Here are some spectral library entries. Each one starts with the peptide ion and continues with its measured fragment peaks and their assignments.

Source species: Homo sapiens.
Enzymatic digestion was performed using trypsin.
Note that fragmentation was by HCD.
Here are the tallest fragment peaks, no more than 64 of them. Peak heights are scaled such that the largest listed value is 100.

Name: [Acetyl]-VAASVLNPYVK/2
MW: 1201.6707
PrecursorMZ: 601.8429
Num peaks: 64
130.09 15 y1-NH3
136.08 34 Imm-Y
139.12 6
141.10 5
147.11 33 y1
157.10 5
157.13 21
159.08 6 AS internal
159.09 5
159.11 8 SV-CO internal
167.12 9
169.13 6
171.15 22
173.13 5
175.12 14
185.13 96 a2
187.11 9 SV internal
187.14 5
195.11 15 b2-H2O
197.13 5
199.14 15
201.12 9
212.10 7 NP internal
213.12 100 b2
213.16 5 VL internal
214.10 6
228.13 13 LN internal
233.13 14 PY-CO internal
240.13 15 ASV-H2O internal
244.11 14
246.18 22 y2
258.14 9 ASV internal
261.12 30 PY internal
284.16 29 b3
300.10 8
300.19 6 SVL internal
325.19 7 LNP internal
327.20 6 VLN internal
329.18 5 AASV internal
353.18 26 b4-H2O
355.07 7
360.19 20 PYV internal
375.17 13 NPY internal
409.24 9 y3
414.23 7 SVLN internal
442.27 5
452.25 12 b5-H2O
474.23 7 NPYV internal
485.27 5
499.20 7
506.30 99 y4
569.32 5
598.27 6
620.34 23 y5
669.30 10
733.42 21 y6
797.36 12
832.49 11 y7
889.50 5
919.52 25 y8
965.52 9
990.56 27 y9
1003.59 5
1061.60 11 y10
P(correct): 99%

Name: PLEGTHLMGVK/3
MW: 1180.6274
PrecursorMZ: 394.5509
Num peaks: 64
102.06 15 Imm-E
110.07 45 Imm-H
113.06 13
120.08 26
129.10 89 y1-H2O
130.09 72 y1-NH3
131.07 15
133.09 7
136.08 43
142.09 6
143.12 8
147.11 100 y1
155.08 17
159.10 9
173.09 7
183.08 10
183.15 46 a2
197.13 15
199.18 7
201.12 15
204.13 9
211.14 15 b2
215.10 7
215.14 20
229.12 13
233.16 5
243.13 9
246.18 6 y2
249.16 6
254.15 9
258.17 34
260.20 31
282.15 27
287.89 11
303.20 12 y3
304.16 17
306.19 80
318.16 19 b6++
336.20 6
342.70 9 y6++
351.95 15
371.25 5
373.28 14
375.95 15
397.17 11
407.17 6
421.73 9 y8++
434.24 17 y4
466.23 8
477.25 28 y9-H2O++
486.25 6 y9++
488.31 40
502.32 7
512.33 8
520.25 5
538.27 6
542.79 5 y10++
547.33 18 y5
587.38 19
635.32 12 b6
641.38 6
684.39 6 y6
842.46 12 y8
971.49 6 y9
P(correct): 99%

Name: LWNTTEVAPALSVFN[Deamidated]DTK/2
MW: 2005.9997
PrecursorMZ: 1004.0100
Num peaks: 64
101.07 16
102.06 15 Imm-E
110.07 22
115.09 11
120.08 51 Imm-F
129.10 63 y1-H2O
130.07 16
130.09 14 y1-NH3
132.08 19
136.08 29
141.10 98 AP-CO internal
147.11 25 y1
159.09 68 Imm-W
169.10 51 AP internal
169.13 14
171.08 12
171.11 12 VA internal
175.12 19
183.11 11 LS-H2O internal
183.15 12
185.09 24
187.09 31
197.13 15
198.09 13 NT-H2O internal
201.12 14 LS internal
215.14 13
216.10 53 NT internal
226.12 14
231.10 20 TE internal
240.13 18 APA internal
248.16 55 y2
272.18 56 a2
281.12 19
282.18 32 PAL internal
284.10 22
299.14 23
300.12 15
300.17 79 b2
301.13 40 WN internal
330.17 13 TEV internal
337.19 24
351.20 31
353.22 12 APAL internal
363.19 24 y3
369.22 19 PALS internal
378.13 14 FN[Deamidated]D internal
384.16 13
402.18 13 WNT internal
414.21 23 b3
428.18 18
446.19 12 NTTE internal
450.28 17
478.22 37 y4
515.26 12 b4
598.29 16
625.28 87 y5
724.35 27 y6
730.38 17
811.38 52 y7
845.40 27
924.46 23 y8
1092.56 100 y10
1163.60 59 y11
1262.66 19 y12
P(correct): 99%

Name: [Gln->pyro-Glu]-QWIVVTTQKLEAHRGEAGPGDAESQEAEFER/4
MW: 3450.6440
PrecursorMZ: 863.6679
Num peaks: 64
101.07 33 Imm-Q
102.06 27 Imm-E
105.07 12
110.07 28 Imm-H
120.08 37 Imm-F
129.10 72
130.07 13
130.09 10
136.08 25
147.11 11
155.08 11 GP internal
157.13 12
173.09 10 EA-CO internal
173.13 13 VT-CO internal
175.12 50 y1
181.06 9
185.09 11
185.17 11
187.11 19
199.07 12
201.09 15 EA internal
201.12 17 VT internal
213.09 10
216.10 26 SQ internal
230.11 11 TQ internal
240.10 9
240.13 13
241.08 11
272.13 12
277.12 9 EF internal
287.13 9 y2-NH3
298.12 12 b2
304.16 14 y2
327.13 9 GPGD internal
383.21 25 a3
411.20 100 b3
445.71 10 y7-H2O++
451.23 49 y3
482.28 14
510.27 46 b4
580.27 36 y4
609.34 11 b5
651.31 96 y5
753.38 15
762.34 14 y6-H2O
780.35 77 y6
784.43 10
824.91 23
860.42 11
874.44 26
891.38 20 y7-NH3
908.41 28 y7
909.96 10
910.45 13
923.98 16
924.96 13
948.44 9 y26+++
959.47 11
974.48 11
994.53 10 b18++
995.44 57 y8
1124.49 15 y9
1127.57 10
1129.07 21 b21++
P(correct): 99%

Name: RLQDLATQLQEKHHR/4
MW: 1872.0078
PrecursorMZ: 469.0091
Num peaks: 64
101.07 17 Imm-Q
102.06 14 Imm-E
110.07 58 Imm-H
112.09 8 Imm-R-NH3
115.09 21
119.08 7
120.08 28
129.07 8
129.10 100
130.07 6
130.09 12
136.08 31
141.10 10
147.11 18
155.08 12
157.11 8 y1-H2O
158.09 7 y1-NH3
159.09 7
171.11 6
173.13 9
175.12 59 y1
181.10 8
183.11 7
197.13 8
201.12 8
226.12 13
226.15 11
227.10 7
228.13 8
230.11 11
240.13 8
244.17 36
250.12 7
270.19 10 b2
272.17 14
303.21 10
312.18 15 y2
328.21 7
356.20 33
398.25 8 b3
404.21 6
409.21 7 y6-NH3++
441.30 8
449.24 19 y3
456.20 9
466.31 12
474.26 7 y7++
496.25 8 b4-NH3
513.28 82 b4
523.33 7
529.78 8 y8-NH3++
530.28 6
532.29 8
558.77 7
567.36 18
577.34 11 y4
588.82 7 y9++
612.34 9
624.34 7 y10++
626.36 19 b5
697.40 9 b6
706.37 11 y5
834.43 11 y6
947.52 10 y7
P(correct): 99%